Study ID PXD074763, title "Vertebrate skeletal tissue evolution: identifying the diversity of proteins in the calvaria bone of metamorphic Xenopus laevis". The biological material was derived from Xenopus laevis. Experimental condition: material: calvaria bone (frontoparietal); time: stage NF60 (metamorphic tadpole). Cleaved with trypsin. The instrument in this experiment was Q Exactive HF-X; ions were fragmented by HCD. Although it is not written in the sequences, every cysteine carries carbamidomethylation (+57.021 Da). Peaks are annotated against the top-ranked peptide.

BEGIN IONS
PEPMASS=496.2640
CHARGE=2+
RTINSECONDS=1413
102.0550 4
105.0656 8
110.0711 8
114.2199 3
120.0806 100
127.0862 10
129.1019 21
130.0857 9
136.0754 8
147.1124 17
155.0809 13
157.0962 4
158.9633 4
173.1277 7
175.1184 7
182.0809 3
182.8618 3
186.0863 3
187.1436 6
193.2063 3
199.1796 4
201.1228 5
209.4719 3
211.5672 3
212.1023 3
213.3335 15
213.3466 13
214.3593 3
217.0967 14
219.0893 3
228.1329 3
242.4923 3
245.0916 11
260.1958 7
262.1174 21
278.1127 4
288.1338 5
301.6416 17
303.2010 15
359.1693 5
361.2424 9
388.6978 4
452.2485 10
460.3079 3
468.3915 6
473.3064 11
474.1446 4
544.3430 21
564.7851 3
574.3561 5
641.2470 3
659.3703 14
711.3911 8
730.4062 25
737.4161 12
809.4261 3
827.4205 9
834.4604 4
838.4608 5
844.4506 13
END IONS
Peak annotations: {"y_1 +K": 147.1124, "y_3 +GV": 303.2010, "y_5 +GI": 473.3064, "y_6 +A": 544.3430, "y_7 +D": 659.3703, "y_8 +A": 730.4062, "y_9 +N": 844.4506, "b_2 +FN": 262.1174, "y_1-H2O": 129.1019, "y_1-NH3": 130.0857, "b_2-NH3": 245.0916, "int. GV": 157.0962, "int. NA": 186.0863, "int. GIG": 228.1329, "Imm-F": 120.0806}
Likeliest peptide: FNADAGIGVK
How sure: 0.99
Other candidates: none close
Mods: none
Chemical formula: C44H70N12O14
Calculated monoisotopic mass: 990.5134 Da
Mass error: +0.0 ppm
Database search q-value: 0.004
Neutral mass: 990.513 Da
Order not fixed by the main ion series: G6-I7, G8-V9